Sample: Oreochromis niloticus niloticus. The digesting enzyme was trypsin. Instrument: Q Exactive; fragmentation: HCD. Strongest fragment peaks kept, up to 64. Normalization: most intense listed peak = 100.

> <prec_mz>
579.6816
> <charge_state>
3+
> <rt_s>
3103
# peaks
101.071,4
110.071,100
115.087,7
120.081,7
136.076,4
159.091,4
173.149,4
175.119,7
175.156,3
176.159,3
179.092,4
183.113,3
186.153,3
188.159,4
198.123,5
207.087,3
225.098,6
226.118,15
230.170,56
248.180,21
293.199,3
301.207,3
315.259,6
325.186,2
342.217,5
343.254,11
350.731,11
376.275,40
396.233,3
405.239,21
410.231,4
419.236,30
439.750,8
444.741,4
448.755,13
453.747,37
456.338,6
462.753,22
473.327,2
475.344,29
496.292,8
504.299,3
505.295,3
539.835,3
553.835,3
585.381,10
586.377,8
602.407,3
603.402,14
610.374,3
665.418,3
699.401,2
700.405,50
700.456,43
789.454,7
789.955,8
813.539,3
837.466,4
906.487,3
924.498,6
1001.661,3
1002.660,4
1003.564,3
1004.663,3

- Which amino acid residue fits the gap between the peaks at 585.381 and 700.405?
  gap=115.024; residue=aspartate (D); residue mass=115.027

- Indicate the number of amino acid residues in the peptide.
  It contains 11 residues.

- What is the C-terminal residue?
  K (lysine).

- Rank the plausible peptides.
  [TMT6plex]-ILEDHSLPQVK[TMT6plex]
Confidence in the match: confident
Could also be: none

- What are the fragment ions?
  imm H: 110.071
cleaved tag: 230.170
b4+: 700.405
y4+: 700.456
y1+: 376.275
b6-H2O++: 453.747
b5++: 419.236
y2+: 475.344
b6++: 462.753
internal PQ: 226.118
y3+: 603.402
y4++: 350.731
b1+: 343.254
b3+: 585.381
y3-NH3+: 586.377
b2+: 456.338
a1+: 315.259
internal HS: 225.098
b6+: 924.498
y4-NH3++: 342.217
internal PQ-CO: 198.123
b5+: 837.466
imm Q: 101.071
b5-H2O++: 410.231
internal HS-H2O: 207.087
y5+: 813.539
b6-H2O+: 906.487
internal PQV: 325.186

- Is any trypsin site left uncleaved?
  Zero missed sites.

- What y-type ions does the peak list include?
  y1, y2, y3, y4 and y5.

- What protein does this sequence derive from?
  Pyruvate dehydrogenase E1 component subunit beta (PDHB, I3IV89), residues 338 to 348.

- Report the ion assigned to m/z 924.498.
  m/z 924.498 is b6+: the first 6 residues (ILEDHS), charge 1+.